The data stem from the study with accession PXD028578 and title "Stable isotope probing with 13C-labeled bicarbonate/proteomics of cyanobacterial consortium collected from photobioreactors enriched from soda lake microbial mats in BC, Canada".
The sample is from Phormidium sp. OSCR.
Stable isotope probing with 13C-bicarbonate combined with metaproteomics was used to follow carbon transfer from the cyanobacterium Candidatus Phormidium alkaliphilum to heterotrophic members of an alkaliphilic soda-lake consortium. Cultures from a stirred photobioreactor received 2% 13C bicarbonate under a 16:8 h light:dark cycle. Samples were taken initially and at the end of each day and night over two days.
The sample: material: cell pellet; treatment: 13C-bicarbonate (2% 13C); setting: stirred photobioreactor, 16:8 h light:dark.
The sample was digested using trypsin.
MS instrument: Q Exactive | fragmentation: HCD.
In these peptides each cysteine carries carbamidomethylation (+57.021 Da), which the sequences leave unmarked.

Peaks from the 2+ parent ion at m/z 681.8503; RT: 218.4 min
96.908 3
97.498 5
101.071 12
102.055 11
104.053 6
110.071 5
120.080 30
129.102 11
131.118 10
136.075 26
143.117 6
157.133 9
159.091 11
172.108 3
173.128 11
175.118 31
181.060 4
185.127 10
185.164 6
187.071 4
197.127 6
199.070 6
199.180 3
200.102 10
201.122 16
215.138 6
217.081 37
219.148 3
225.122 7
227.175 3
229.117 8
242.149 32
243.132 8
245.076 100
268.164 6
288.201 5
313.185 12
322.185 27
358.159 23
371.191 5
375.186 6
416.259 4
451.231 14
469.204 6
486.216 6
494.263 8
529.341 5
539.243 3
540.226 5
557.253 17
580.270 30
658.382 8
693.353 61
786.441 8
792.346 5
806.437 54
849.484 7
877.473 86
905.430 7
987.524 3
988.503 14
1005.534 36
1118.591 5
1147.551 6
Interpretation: DELQAILEEFR (firm)
Error: +2.5 ppm
Cleavages seen: 9 of 10
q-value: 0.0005
Cleavage: one end was not made by the enzyme
Residues whose order the peaks leave open: D1-E2
Fragment matches: 245.076: b2+ | 877.473: y7+ | 693.353: y5+ | 806.437: y6+ | 217.081: a2+ | 1005.534: y8+ | 242.149: internal-LQ | 175.118: y1+ | 120.080: imm F | 580.270: y4+ | 322.185: y2+ | 358.159: b3+ | 557.253: b5+ | 451.231: y3+ | 988.503: y8-NH3+ | 313.185: internal-LQA | 101.071: imm Q | 102.055: imm E | 200.102: internal-QA | 185.127: internal-AI | 157.133: internal-AI-CO | 243.132: internal-EL | 494.263: y8-H2O++ | 225.122: internal-EL-H2O | 486.216: b4+ | 215.138: internal-EL-CO | 371.191: internal-ELQ | 540.226: b5-NH3+ | 227.175: internal-IL | 987.524: y8-H2O+ | 539.243: b5-H2O+ | 199.180: internal-IL-CO | 172.108: internal-QA-CO